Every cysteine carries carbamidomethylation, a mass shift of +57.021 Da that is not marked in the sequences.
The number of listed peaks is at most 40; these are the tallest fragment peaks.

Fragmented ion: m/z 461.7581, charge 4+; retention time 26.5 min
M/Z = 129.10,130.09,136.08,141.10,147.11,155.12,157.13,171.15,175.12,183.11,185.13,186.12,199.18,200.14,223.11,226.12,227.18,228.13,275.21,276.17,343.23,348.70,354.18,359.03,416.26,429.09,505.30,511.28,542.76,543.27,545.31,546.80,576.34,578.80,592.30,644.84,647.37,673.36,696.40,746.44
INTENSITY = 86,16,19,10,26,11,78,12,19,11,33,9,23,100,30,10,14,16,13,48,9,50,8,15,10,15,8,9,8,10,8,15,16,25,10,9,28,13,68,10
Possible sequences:
1) ALVSGKPAESSAVAATEKK (prob. 0.90)
Mods: none; Precursor error: -1.0 ppm; Matched intensity: 35%; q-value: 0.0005; Protein match: NADH dehydrogenase [ubiquinone] 1 alpha subcomplex subunit 7 (NDUFA7, O95182); Location: 75-93; Stretches of unproven order: A1-L2, V3-K6, P7-A12, T16-E17
Peaks accounted for: 129.10 -> y1-18, 130.09 -> y1-17, 147.11 -> y1, 157.13 -> a2, 185.13 -> b2, 275.21 -> y2, 505.30 -> y4, 576.34 -> y5, 644.84 -> y13^2, 647.37 -> y6, 746.44 -> y7

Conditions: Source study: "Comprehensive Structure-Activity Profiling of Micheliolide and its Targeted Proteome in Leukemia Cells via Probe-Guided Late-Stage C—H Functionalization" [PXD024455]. The material is from Homo sapiens. M9-ENL1 lysate, pre-incubated with micheliolide or DMSO, labelled with biotinylated micheliolide probes, neutravidin pull-down, short SDS-PAGE in-gel trypsin digest, C18 desalting; nanoLC C18 60 min gradient, Q Exactive Plus DDA top10. The sample: strain: M9-ENL1; material: cell lysate; extract: neutravidin pull-down with biotinylated micheliolide probe. Proteins were digested with trypsin. Peptides were fragmented with HCD and the spectra were recorded on Q Exactive Plus.